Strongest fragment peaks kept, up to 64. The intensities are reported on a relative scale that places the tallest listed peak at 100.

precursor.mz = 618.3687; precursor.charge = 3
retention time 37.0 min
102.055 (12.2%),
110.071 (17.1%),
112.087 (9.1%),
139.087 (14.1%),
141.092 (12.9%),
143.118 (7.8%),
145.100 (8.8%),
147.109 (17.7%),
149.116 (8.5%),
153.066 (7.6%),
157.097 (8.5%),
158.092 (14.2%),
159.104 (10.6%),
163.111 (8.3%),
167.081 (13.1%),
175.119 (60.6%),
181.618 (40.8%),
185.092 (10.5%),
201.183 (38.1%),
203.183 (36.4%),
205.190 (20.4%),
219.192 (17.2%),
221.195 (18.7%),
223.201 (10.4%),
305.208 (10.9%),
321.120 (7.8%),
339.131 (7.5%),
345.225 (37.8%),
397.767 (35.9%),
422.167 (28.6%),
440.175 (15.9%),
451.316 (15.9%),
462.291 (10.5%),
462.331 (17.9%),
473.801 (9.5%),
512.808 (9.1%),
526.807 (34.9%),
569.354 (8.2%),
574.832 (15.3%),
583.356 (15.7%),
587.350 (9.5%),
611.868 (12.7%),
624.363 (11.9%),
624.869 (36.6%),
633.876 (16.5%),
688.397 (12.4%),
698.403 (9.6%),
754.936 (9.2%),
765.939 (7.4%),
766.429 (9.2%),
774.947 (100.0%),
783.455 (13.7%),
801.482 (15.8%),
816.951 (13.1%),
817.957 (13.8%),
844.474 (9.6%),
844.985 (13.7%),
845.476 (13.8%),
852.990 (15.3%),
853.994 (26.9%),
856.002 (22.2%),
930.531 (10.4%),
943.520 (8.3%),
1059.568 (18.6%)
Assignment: [+304.2054]-K[+304.2054]E[+57.0215]ELTLEGIR
Confidence: 0.90
Mods: an iTRAQ 8-plex tag on the N-terminus, an iTRAQ 8-plex tag on K1 and carbamidomethylation on E2 | Chemical formula: C67[13C]14H141N21[15N]2O25 | Explained intensity: 38% | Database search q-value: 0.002 | Neutral mass: 1852.084 Da | Order not fixed by the main ion series: K1-E2, L6-E7
Explained peaks: {"175.119": "y1+ +R", "345.225": "y3+ +GI", "587.350": "y5+ +LE", "688.397": "y6+ +T", "801.482": "y7+ +L", "930.531": "y8+ +E", "462.291": "b2++ +[+304.2054]-K[+304.2054]E[+57.0215]", "526.807": "b3++ +E", "583.356": "b4++ +L", "633.876": "b5++ +T", "754.936": "b7++ +LE", "783.455": "b8++ +G", "158.092": "y1-NH3+", "574.832": "b4-NH3++", "624.869": "b5-H2O++", "774.947": "b8-NH3++", "102.055": "imm. E", "112.087": "imm. R-NH3"}

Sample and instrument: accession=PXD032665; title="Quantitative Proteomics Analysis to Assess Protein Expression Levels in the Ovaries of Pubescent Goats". Organism of origin: Capra hircus. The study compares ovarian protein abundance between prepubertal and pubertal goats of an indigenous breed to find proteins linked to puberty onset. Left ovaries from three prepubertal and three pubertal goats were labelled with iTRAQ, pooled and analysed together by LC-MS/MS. Sample conditions: strain: Anhui white goat; material: ovary; itraq mix: prepubertal and pubertal ovaries. Proteolysis: trypsin. The instrument in this experiment was Q Exactive HF.